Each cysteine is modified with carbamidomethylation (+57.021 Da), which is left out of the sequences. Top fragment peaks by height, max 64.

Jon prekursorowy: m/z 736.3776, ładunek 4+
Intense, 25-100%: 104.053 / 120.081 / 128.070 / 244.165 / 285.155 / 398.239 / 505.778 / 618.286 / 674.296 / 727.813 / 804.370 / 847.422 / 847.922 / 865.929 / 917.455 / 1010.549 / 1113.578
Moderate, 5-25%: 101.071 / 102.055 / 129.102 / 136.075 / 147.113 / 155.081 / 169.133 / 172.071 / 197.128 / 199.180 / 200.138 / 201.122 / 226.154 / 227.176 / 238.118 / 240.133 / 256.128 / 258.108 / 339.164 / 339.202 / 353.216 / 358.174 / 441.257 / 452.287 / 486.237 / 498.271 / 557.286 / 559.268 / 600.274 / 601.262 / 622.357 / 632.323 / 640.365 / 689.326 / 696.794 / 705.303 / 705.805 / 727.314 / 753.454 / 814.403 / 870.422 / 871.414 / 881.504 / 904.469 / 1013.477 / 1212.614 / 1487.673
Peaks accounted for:
y1: 147.113
y2: 244.165
y6: 632.323
y8: 804.370
y9: 917.455
y11: 1113.578
y11^2+: 557.286
y17^2+: 865.929
b4: 353.216
b5: 452.287
b7: 640.365
b8: 753.454
b9: 881.504
b10: 1010.549
b12: 1212.614
y1-H2O: 129.102
y2-H2O: 226.154
b7-H2O: 622.357
internal-PGT-H2O: 238.118
internal-PAA: 240.133
internal-PGT: 256.128
internal-PAAV: 339.202
internal-PGTTFN: 618.286
imm. Q: 101.071
imm. E: 102.055
imm. M: 104.053
imm. F: 120.081
Peptide candidates:
- LPAAVSTLQEMAPGTTFNPVIGDSSVDPK 90%
Elemental formula: C129H208N32O44S
Mass error: +2.4 ppm
Explained intensity: 49%
Protein: 2-oxoadipate dehydrogenase complex component E1 (DHTKD1, Q96HY7)
Measured neutral mass: 2941.481 Da
Order not fixed by the main ion series: L1-A4, S6-T7, M11-A12, P13-N18, P19-V20, G22-D23, S24-D27

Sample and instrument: The analysed material came from Homo sapiens. Sample conditions: material: colorectal tissue, microdissected cells (FFPE); clinical group: cancer. For digestion, trypsin was used. The experiment used HCD for fragmentation.